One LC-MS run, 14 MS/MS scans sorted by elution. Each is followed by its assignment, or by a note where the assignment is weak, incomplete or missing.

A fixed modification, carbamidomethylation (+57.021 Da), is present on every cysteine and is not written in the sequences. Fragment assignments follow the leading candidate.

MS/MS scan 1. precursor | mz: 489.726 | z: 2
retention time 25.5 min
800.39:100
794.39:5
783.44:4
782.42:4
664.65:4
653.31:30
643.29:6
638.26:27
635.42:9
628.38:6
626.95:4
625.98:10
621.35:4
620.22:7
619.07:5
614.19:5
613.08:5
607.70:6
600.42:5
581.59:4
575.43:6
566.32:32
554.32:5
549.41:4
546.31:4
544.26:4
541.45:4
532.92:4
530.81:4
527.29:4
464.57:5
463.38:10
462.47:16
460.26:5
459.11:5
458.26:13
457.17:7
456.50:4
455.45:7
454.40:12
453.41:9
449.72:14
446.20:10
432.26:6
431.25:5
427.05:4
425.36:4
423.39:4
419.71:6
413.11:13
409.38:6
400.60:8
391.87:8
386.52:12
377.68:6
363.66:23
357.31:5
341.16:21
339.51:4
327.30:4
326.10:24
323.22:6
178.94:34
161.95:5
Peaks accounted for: 178.94 -> y1 +C | 326.10 -> y2 +F | 413.11 -> y3 +S | 638.26 -> y5 +PQ | 794.39 -> y6 +R | 446.20 -> y7^2 +P | 341.16 -> b3 +SPR | 566.32 -> b5 +PQ | 653.31 -> b6 +S | 800.39 -> b7 +F | 620.22 -> y5-18 | 323.22 -> b3-18 | 782.42 -> b7-18
Proposed sequence: SPRPQSFC
ID confidence: very strong, 99%
Bonds covered: 6 of 7
Measured neutral mass: 977.437 Da

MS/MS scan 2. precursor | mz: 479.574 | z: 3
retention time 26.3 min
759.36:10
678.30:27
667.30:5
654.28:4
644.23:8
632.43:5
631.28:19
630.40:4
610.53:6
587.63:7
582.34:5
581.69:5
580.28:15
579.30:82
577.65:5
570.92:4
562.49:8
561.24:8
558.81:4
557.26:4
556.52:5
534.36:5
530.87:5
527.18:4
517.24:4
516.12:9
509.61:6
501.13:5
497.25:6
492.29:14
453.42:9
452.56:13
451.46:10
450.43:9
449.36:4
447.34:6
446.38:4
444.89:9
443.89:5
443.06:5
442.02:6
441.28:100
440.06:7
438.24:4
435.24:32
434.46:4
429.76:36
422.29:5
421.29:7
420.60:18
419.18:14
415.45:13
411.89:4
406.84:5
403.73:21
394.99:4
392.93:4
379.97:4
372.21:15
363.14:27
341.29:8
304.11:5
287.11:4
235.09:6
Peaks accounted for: 363.14 -> y3 +TSR | 492.29 -> y4 +E | 579.30 -> y5 +S | 678.30 -> y6 +V | 403.73 -> y7^2 +K | 441.28 -> y11^3 | 419.18 -> b3 +DFR | 516.12 -> b4 +P | 631.28 -> b5 +N[+0.9840] | 759.36 -> b6 +K | 429.76 -> b7^2 +V | 561.24 -> y5-18 | 235.09 -> a2 | 517.24 -> b4 13C | 580.28 -> y5 13C | 632.43 -> b5 13C
Proposed sequence: DFRPN[+0.9840]KVSETSR
ID confidence: strong, 95%
Bonds covered: 8 of 11
Measured neutral mass: 1435.700 Da

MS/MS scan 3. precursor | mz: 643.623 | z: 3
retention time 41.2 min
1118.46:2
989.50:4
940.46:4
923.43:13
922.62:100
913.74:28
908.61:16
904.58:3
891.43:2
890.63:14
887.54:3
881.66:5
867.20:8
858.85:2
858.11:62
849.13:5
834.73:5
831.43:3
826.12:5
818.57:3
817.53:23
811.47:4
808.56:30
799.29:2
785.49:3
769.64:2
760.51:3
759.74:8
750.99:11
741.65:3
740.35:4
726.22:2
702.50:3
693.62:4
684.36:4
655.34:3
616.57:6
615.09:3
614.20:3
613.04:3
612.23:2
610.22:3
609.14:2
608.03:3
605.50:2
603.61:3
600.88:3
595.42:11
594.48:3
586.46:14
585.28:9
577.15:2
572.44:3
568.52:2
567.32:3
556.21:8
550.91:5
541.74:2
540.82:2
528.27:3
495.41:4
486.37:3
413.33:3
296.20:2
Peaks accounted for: no assignments
Proposed sequence: no peptide assigned
Measured neutral mass: 1927.847 Da

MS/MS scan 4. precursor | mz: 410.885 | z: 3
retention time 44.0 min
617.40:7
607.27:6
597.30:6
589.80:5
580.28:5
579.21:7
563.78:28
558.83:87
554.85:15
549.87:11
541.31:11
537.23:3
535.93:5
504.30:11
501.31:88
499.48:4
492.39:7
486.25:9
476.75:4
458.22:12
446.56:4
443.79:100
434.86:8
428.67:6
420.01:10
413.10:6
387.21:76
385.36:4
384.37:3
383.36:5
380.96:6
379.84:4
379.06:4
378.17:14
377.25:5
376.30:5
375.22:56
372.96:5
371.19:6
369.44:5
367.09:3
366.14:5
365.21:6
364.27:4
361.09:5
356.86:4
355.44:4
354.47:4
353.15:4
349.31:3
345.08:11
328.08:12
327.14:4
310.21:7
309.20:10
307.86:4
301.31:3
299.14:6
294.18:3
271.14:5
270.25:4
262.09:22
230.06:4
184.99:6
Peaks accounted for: 262.09 -> y2 +SR | 375.22 -> y3 +L | 504.30 -> y4 +E | 617.40 -> y5 +L | 309.20 -> y5^2 | 387.21 -> y6^2 +R | 443.79 -> y7^2 +I | 501.31 -> y8^2 +D | 558.83 -> y9^2 +N[+0.9840] | 230.06 -> b2 +NN[+0.9840] | 345.08 -> b3 +D | 458.22 -> b4 +I | 486.25 -> y4-18 | 434.86 -> y7-18^2 | 549.87 -> y9-18^2 | 327.14 -> b3-18 | 328.08 -> b3-17 | 376.30 -> y3 13C
Proposed sequence: NN[+0.9840]DIRLELSR
ID confidence: strong, 95%
Bonds covered: 8 of 9
Measured neutral mass: 1229.633 Da

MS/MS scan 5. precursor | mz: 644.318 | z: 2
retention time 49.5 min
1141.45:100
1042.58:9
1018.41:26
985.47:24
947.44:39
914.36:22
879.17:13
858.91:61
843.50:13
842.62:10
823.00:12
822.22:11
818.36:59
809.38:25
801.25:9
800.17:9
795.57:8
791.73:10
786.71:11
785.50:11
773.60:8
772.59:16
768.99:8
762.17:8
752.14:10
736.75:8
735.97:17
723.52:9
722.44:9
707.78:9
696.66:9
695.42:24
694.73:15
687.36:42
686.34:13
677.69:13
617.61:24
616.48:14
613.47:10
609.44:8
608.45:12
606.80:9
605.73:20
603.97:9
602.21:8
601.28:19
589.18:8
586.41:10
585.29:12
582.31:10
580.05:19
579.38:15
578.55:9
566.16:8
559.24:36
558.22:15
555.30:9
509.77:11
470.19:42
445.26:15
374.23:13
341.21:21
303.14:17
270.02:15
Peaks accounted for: 303.14 -> y3 +GVK | 374.23 -> y4 +A | 445.26 -> y5 +A | 559.24 -> y6 +N | 687.36 -> y7 +Q | 818.36 -> y8 +M | 947.44 -> y9 +E | 1018.41 -> y10 +A | 509.77 -> y10^2 | 566.16 -> y11^2 +L | 270.02 -> b2 +[+27.9949]-QL | 341.21 -> b3 +A | 470.19 -> b4 +E | 601.28 -> b5 +M | 914.36 -> b8 +QNA | 985.47 -> b9 +A | 1141.45 -> b11 +GV | 602.21 -> b5 13C
Proposed sequence: [+27.9949]-QLAEMQNAAGVK
ID confidence: strong, 90%
Bonds covered: 10 of 11
Measured neutral mass: 1286.621 Da

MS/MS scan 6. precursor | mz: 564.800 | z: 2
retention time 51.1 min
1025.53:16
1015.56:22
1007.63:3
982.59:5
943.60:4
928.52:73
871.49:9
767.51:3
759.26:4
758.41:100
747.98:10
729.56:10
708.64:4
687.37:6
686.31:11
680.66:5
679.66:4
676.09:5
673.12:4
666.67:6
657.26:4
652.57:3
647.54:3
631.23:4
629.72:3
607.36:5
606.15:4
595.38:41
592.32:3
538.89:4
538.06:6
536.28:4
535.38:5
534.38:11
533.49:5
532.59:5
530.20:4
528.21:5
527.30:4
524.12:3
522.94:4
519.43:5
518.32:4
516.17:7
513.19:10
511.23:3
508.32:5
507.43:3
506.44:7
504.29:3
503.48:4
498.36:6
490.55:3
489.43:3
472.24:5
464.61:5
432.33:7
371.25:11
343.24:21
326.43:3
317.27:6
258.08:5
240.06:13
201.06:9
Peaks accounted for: 317.27 -> y3 +GLK | 432.33 -> y4 +D | 595.38 -> y5 +Y | 758.41 -> y6 +Y | 871.49 -> y7 +L | 928.52 -> y8 +G | 1015.56 -> y9 +S | 508.32 -> y9^2 | 201.06 -> b2 +LS | 258.08 -> b3 +G | 371.25 -> b4 +L | 534.38 -> b5 +Y | 982.59 -> b9 | 240.06 -> b3-18 | 343.24 -> a4 | 535.38 -> b5 13C | 759.26 -> y6 13C
Proposed sequence: LSGLYYDGLK
ID confidence: very strong, 99%
Bonds covered: 8 of 9
Measured neutral mass: 1127.585 Da

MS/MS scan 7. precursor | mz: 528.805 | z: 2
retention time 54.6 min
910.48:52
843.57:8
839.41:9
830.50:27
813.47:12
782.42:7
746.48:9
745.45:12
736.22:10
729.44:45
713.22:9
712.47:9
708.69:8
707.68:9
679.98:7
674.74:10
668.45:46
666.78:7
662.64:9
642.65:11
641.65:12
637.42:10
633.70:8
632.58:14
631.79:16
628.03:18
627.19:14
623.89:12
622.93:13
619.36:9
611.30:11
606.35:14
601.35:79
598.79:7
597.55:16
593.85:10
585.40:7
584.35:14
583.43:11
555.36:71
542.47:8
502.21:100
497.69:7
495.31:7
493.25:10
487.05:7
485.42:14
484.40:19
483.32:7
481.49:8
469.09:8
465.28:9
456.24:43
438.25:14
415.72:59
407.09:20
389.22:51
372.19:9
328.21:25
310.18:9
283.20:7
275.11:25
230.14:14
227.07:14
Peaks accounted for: 275.11 -> y3 +GAK | 389.22 -> y4 +N | 502.21 -> y5 +I | 601.35 -> y6 +V | 729.44 -> y7 +Q | 830.50 -> y8 +T | 415.72 -> y8^2 | 465.28 -> y9^2 +V | 227.07 -> b2 +[+27.9949]-VV | 328.21 -> b3 +T | 456.24 -> b4 +Q | 555.36 -> b5 +V | 668.45 -> b6 +I | 782.42 -> b7 +N | 839.41 -> b8 +G | 910.48 -> b9 +A | 372.19 -> y4-17 | 584.35 -> y6-17 | 813.47 -> y8-17 | 310.18 -> b3-18 | 438.25 -> b4-18
Proposed sequence: [+27.9949]-VVTQVINGAK
ID confidence: strong, 90%
Bonds covered: 9 of 9
Measured neutral mass: 1055.595 Da

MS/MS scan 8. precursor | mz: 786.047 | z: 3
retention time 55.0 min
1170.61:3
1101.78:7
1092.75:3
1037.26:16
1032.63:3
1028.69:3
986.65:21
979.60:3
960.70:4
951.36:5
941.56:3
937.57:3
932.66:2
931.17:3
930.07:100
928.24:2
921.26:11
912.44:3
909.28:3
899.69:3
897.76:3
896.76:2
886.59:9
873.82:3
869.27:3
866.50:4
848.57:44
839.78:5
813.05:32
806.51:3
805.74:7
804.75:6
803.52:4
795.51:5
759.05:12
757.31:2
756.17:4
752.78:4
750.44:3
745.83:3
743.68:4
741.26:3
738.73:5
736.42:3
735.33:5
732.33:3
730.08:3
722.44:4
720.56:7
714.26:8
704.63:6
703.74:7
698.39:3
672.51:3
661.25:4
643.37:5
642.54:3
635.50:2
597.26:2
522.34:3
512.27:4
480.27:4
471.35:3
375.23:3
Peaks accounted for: 375.23 -> y3 +TVR | 512.27 -> y4 +H | 698.39 -> y5 +W | 941.56 -> y7 +NE | 1170.61 -> y9 +ND | 813.05 -> y13^2 | 848.57 -> y14^2 +A | 930.07 -> y15^2 +Y | 986.65 -> y16^2 +L | 1037.26 -> y17^2 +T | 661.25 -> b6 | 732.33 -> b7 +A | 480.27 -> b5-18 | 714.26 -> b7-18 | 921.26 -> y15-18^2 or y15-17^2
Proposed sequence: GPETLYAGQK[+27.9949]LNDNEWHTVR
ID confidence: strong, 85%
Bonds covered: 10 of 19
Measured neutral mass: 2355.119 Da

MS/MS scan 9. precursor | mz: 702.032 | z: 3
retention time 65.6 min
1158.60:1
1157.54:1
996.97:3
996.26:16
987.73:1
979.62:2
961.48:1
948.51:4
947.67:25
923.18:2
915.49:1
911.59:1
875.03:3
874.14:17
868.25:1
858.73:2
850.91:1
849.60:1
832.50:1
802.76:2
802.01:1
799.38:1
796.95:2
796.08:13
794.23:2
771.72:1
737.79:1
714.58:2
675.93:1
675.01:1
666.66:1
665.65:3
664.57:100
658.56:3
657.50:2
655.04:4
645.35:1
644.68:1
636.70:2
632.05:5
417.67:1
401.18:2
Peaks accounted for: 657.50 -> y10^2 | 714.58 -> y11^2 +N | 796.08 -> y12^2 +Y | 874.14 -> y13^2 +K[+27.9949] | 632.05 -> y14^3 +F | 996.26 -> y15^2 +P | 664.57 -> y15^3 | 947.67 -> y14^2 or b7
Proposed sequence: IPFK[+27.9949]YNRPVEEWLQEK
ID confidence: moderate, 75%
Alternative assignments: [+27.9949]-IPFKYNRPVEEWLQEK (very weak, 10%)
Too few site-determining ions to place the modification firmly.
Measured neutral mass: 2103.074 Da

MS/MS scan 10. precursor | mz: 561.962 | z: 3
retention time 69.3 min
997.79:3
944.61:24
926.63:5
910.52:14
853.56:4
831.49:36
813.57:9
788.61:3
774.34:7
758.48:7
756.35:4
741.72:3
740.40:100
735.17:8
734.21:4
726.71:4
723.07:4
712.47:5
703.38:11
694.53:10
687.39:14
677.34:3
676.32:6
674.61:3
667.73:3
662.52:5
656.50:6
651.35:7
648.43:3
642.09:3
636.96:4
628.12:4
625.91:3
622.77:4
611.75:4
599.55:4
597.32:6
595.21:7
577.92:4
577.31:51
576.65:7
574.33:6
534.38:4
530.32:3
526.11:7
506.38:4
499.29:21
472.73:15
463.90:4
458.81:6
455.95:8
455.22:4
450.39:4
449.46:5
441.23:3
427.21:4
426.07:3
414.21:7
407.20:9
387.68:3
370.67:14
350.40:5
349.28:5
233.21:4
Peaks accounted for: 414.21 -> y4 | 577.31 -> y5 +Y | 740.40 -> y6 +Y | 370.67 -> y6^2 | 853.56 -> y7 +L | 427.21 -> y7^2 | 910.52 -> y8 +G | 455.95 -> y8^2 | 499.29 -> y9^2 +S | 648.43 -> y12^2 +GQL | 712.47 -> y13^2 +Q | 574.33 -> b5 | 687.39 -> b6 +L | 831.49 -> b8 +SG | 944.61 -> b9 +L | 472.73 -> b9^2 | 703.38 -> y13-18^2 | 407.20 -> b8-18^2 | 233.21 -> a2
Proposed sequence: LFQGQLSGLYYD[-18.0106]GLK
ID confidence: strong, 85%
Bonds covered: 9 of 14
Measured neutral mass: 1682.864 Da

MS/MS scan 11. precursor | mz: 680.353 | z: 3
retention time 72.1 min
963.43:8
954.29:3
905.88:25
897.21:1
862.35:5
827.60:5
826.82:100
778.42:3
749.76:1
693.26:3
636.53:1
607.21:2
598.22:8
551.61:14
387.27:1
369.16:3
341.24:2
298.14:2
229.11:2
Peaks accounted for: 778.42 -> y14^2 | 826.82 -> y15^2 +P | 551.61 -> y15^3 | 862.35 -> y16^2 +A | 905.88 -> y17^2 +S | 963.43 -> y18^2 +D | 229.11 -> b2 +ID | 387.27 -> b4 +SA | 369.16 -> b4-18
Proposed sequence: IDSAPGLGDFLQLHIEQ[+0.9840]GK
ID confidence: very weak, 20%
Alternative assignments: IDSAPGLGDFLQ[+0.9840]LHIEQGK (very weak, 15%)
Too few site-determining ions to place the modification firmly.
Measured neutral mass: 2038.037 Da

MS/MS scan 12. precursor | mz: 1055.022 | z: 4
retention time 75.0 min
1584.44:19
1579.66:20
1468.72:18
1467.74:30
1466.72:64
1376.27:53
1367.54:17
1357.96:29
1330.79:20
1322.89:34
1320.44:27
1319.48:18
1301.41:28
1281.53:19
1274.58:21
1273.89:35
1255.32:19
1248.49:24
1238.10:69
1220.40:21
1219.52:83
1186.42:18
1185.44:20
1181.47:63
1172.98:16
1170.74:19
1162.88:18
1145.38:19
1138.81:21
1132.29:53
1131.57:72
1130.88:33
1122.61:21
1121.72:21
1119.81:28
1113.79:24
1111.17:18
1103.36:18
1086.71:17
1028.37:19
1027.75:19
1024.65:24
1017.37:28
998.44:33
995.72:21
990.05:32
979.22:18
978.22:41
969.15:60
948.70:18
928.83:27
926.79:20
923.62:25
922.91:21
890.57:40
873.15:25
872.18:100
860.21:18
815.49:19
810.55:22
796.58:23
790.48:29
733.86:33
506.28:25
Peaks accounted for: 506.28 -> y4 | 923.62 -> y9 | 1185.44 -> y11 +DM[+15.9949] | 1466.72 -> y14 +PAL | 733.86 -> y14^2 | 1579.66 -> y15 +L | 790.48 -> y15^2 | 890.57 -> y17^2 +AE | 990.05 -> y19^2 +QA | 1103.36 -> y21^2 +II | 1131.57 -> y22^2 +G | 1181.47 -> y23^2 +V | 1238.10 -> y24^2 +L | 998.44 -> b8 | 1145.38 -> b9 +F | 1274.58 -> b10 +Q[+0.9840] | 1219.52 -> b21^2 | 1255.32 -> b22^2 +A | 1376.27 -> b24^2 +EL | 1281.53 -> y12-17 | 1111.17 -> b19-18^2 | 1186.42 -> y11 13C | 1467.74 -> y14 13C
Proposed sequence: LQYSLDYDFQ[+0.9840]NNQLLVGIIQAAELPALDM[+15.9949]GGTSDPYVK
ID confidence: very weak, 20%
Alternative assignments: LQYSLDYDFQN[+0.9840]NQLLVGIIQAAELPALDM[+15.9949]GGTSDPYVK (very weak, 20%); LQYSLDYDFQNN[+0.9840]QLLVGIIQAAELPALDM[+15.9949]GGTSDPYVK (very weak, 15%); LQYSLDYDFQNNQLLVGIIQAAELPALDM[+15.9949]GGTSDPYVK at M+1 (very weak, 15%)
Measured neutral mass: 4216.059 Da

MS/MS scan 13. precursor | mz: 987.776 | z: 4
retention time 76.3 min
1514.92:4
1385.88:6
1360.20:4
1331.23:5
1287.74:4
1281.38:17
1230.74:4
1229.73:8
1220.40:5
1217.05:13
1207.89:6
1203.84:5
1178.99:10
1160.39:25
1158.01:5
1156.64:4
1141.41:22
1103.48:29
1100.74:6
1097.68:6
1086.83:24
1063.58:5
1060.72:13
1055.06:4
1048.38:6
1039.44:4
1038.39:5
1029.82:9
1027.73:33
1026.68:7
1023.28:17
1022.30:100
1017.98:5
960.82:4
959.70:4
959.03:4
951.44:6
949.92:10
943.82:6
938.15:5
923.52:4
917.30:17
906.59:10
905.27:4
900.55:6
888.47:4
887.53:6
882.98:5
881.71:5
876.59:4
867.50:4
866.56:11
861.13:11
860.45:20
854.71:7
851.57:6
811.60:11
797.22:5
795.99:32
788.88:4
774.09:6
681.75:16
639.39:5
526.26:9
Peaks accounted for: 795.99 -> y15^2 | 860.45 -> y16^2 +E | 917.30 -> y17^2 +L | 1022.30 -> y19^2 +PL | 681.75 -> y19^3 | 1086.83 -> y20^2 +E | 1160.39 -> y21^2 +M[+15.9949] | 1217.05 -> y22^2 +L | 811.60 -> y22^3 | 1281.38 -> y23^2 +E | 906.59 -> y25^3 +GV | 949.92 -> y26^3 +E | 1027.73 -> y28^3 +YA | 1060.72 -> y29^3 +V | 1103.48 -> y30^3 +Q | 526.26 -> b5 | 639.39 -> b6 +I | 866.56 -> b8 +QV | 1029.82 -> b9 +Y | 1100.74 -> b10 +A | 1229.73 -> b11 +E | 1385.88 -> b13 +GV | 1514.92 -> b14 +E | 1178.99 -> b21^2 or y32^3 | 867.50 -> b8 13C | 1230.74 -> b11 13C
Proposed sequence: DLLALIQVYAEGVELM[+15.9949]EPLLEPGQELGETALHLAVR at M+2
ID confidence: strong, 90%
Bonds covered: 15 of 35
Measured neutral mass: 3947.075 Da (M+2 peak)

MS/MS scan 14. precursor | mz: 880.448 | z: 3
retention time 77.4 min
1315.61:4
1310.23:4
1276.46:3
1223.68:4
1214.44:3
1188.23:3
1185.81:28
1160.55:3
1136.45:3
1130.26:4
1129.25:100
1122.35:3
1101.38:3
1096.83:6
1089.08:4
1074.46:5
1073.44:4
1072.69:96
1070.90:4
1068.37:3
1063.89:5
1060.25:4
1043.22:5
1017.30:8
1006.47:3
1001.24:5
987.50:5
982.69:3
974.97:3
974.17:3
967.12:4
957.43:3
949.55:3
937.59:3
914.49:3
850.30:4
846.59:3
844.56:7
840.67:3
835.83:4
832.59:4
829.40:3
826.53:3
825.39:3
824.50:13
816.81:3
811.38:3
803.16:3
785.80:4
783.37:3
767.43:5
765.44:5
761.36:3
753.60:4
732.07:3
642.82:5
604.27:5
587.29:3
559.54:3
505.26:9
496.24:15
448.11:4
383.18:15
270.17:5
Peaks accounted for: 505.26 -> y4 | 604.27 -> y5 +V | 767.43 -> y6 +Y | 824.50 -> y7 +G | 987.50 -> y8 +Y | 1072.69 -> y18^2 | 1129.25 -> y19^2 +L | 1185.81 -> y20^2 +I | 383.18 -> b4 | 496.24 -> b5 +L | 1223.68 -> b11 | 587.29 -> y5-17 | 825.39 -> y7 13C
Proposed sequence: [+27.9949]-AGLILPTELWTAMLNYGYVGCIR
ID confidence: strong, 90%
Bonds covered: 9 of 22
Measured neutral mass: 2638.322 Da

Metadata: The study covers Mus musculus and Rattus norvegicus. Conditions of this sample: material: brain membrane fraction; treatment: affinity purification with anti-NRX3; method: Orbitrap Elite, CID top10. Digest: trypsin. Fragment ions were generated by CID. Fragment masses are of low resolution, good to about 0.5 m/z.